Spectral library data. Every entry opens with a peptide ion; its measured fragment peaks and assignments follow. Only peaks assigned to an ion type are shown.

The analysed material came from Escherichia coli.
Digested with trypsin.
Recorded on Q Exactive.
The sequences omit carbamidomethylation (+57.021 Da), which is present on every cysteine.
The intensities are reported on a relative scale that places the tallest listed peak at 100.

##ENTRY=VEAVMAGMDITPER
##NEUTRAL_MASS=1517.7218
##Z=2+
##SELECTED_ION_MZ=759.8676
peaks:
129.066, 3 int(AG)
143.118, 12 int(AV-CO)
171.113, 9 int(AV)
175.090, 2 int(MA-CO)
175.119, 17 y1
201.087, 8 int(EA)
201.123, 33 a2
203.085, 3 int(MA)
203.122, 3 int(VM-CO)
227.103, 2 int(PE)
229.118, 87 b2
231.115, 7 int(VM)
282.145, 2 b3-H2O
300.155, 100 b3
302.153, 8 int(AVM)
360.157, 2 int(MDI)
371.230, 16 a4
384.186, 6 y3-NH3
399.224, 14 b4
401.215, 19 y3
431.194, 13 int(EAVM)
485.235, 2 y4-NH3
502.263, 13 y4
615.346, 19 y5
730.376, 13 y6
861.408, 8 y7
918.435, 48 y8
989.471, 46 y9
1120.511, 55 y10
1219.578, 12 y11
1290.620, 13 y12
Estimated probability: 99%

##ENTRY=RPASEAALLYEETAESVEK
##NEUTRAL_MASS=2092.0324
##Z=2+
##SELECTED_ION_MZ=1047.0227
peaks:
147.112, 73 y1
173.092, 8 int(TA)
187.109, 8 int(SV)
201.088, 11 int(EA)
254.160, 45 b2
258.144, 86 y2-H2O
259.091, 7 int(EE)
276.155, 100 y2
293.113, 8 int(YE)
302.133, 8 int(ETA)
360.142, 7 int(EET)
375.225, 30 y3
462.255, 95 y4
541.270, 10 b5
591.302, 33 y5
662.336, 31 y6
683.342, 12 b7
763.386, 14 y7
796.429, 54 b8
892.429, 9 y8
909.510, 92 b9
1021.461, 11 y9
1072.587, 49 b10
1184.537, 11 y10
1201.614, 28 b11
1302.660, 9 a12
1330.666, 33 b12
1502.762, 25 b14
1631.788, 36 b15
1700.821, 9 b16-H2O
1701.805, 12 b16-NH3
1718.826, 23 b16
1789.896, 11 a17
1817.897, 27 b17
Estimated probability: 99%

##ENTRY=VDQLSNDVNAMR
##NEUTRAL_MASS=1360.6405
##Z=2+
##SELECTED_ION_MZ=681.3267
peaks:
101.071, 95 imm Q
104.053, 2 imm M
175.119, 20 y1
187.107, 12 a2
214.156, 13 int(QL-CO)
215.102, 24 b2
242.150, 8 int(QL)
244.093, 35 int(DQ)
306.160, 8 y2
315.167, 3 a3
343.160, 58 b3
357.178, 4 int(DQL)
377.194, 7 y3
428.250, 3 a4
456.244, 4 b4
491.241, 20 y4
590.307, 24 y5
705.331, 14 y6
819.376, 25 y7
888.391, 4 y8-H2O
906.408, 100 y8
1019.494, 36 y9
1130.517, 4 y10-NH3
Estimated probability: 99%

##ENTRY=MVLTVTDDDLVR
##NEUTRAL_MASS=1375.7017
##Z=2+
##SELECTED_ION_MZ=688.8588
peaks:
104.053, 16 imm M
173.128, 7 int(TV-CO)
175.119, 15 y1
183.112, 2 int(TV-H2O)
185.165, 3 int(VL-CO)
187.144, 12 int(LT-CO)
189.086, 2 int(TD-CO)
197.128, 7 int(LT-H2O)
201.123, 9 int(TV)
203.121, 100 a2
213.161, 2 int(VL)
215.139, 16 int(LT)
217.081, 8 int(TD)
229.118, 5 int(DL)
231.116, 74 b2
274.188, 2 y2
296.196, 9 int(VLT-H2O)
314.205, 2 int(VLT)
344.199, 7 b3
387.270, 9 y3
427.237, 13 b4-H2O
445.246, 3 b4
502.297, 9 y4
617.330, 9 y5
732.355, 9 y6
833.398, 43 y7
932.470, 27 y8
1033.513, 40 y9
1146.595, 24 y10
Estimated probability: 99%

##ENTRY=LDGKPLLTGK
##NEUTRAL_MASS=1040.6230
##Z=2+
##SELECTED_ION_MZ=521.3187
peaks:
74.061, 5 imm T
84.081, 30 imm K-NH3
86.097, 96 imm L/I
129.102, 100 y1-H2O
130.086, 8 y1-NH3
147.113, 15 y1
186.123, 57 y2-H2O
187.108, 2 y2-NH3
201.123, 14 a2
204.134, 19 y2
229.118, 12 b2
286.138, 3 b3
301.151, 7 int(DGK)
305.181, 20 y3
324.227, 8 int(PLL)
396.222, 4 b4-H2O
414.235, 4 b4
418.265, 9 y4
425.275, 5 int(PLLT)
610.391, 5 y6-H2O
624.368, 3 b6
628.402, 57 y6
813.516, 10 y8
928.541, 9 y9
Estimated probability: 99%

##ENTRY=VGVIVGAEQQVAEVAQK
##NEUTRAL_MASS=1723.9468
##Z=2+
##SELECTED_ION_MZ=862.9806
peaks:
129.102, 29 a2
130.086, 9 y1-NH3
147.112, 12 y1
157.097, 12 b2
185.165, 30 int(VI-CO)
201.123, 58 int(EV-CO)
213.159, 8 int(VI)
228.136, 6 int(QV)
229.118, 13 int(EV)
256.165, 100 b3
258.108, 7 int(EQ)
270.181, 33 int(GVI)
341.254, 44 a4
346.208, 33 y3
369.250, 72 b4
445.275, 23 y4
574.319, 9 y5
645.353, 26 y6
744.425, 22 y7
1000.542, 19 y9
1129.582, 29 y10
1200.614, 10 y11
1257.645, 81 y12
1356.704, 42 y13
Estimated probability: 99%